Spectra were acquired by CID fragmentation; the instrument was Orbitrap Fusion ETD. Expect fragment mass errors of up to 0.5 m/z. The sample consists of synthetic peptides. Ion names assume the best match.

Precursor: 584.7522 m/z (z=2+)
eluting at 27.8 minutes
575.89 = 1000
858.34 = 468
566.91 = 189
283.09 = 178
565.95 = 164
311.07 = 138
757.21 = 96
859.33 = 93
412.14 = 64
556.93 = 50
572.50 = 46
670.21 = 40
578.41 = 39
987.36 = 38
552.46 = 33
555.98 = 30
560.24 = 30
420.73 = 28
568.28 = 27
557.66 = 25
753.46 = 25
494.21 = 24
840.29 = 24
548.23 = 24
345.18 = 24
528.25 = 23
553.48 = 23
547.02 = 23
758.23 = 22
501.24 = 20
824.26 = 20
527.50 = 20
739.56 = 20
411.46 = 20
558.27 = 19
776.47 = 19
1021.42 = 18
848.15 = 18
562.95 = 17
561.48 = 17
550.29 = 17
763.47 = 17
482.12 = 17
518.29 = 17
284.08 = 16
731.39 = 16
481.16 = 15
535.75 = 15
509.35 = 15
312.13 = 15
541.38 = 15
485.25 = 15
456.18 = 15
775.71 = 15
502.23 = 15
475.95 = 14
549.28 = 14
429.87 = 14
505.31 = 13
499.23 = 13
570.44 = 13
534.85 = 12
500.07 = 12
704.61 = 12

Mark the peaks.
y2 345.18 | y5 670.21 | y6 757.21 | y7 858.34 | b2 311.07 | b3 412.14 | b8 987.36 | b8^2 494.21 | y7-H2O 840.29 | b5-H2O 568.28 | a2 283.09 | precursor-H2O^2 575.89 | y6+i 758.23 | y7+i 859.33

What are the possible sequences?
FYTSSTHYY (confidence 99%)

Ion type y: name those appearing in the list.
y2, y5, y6 and y7.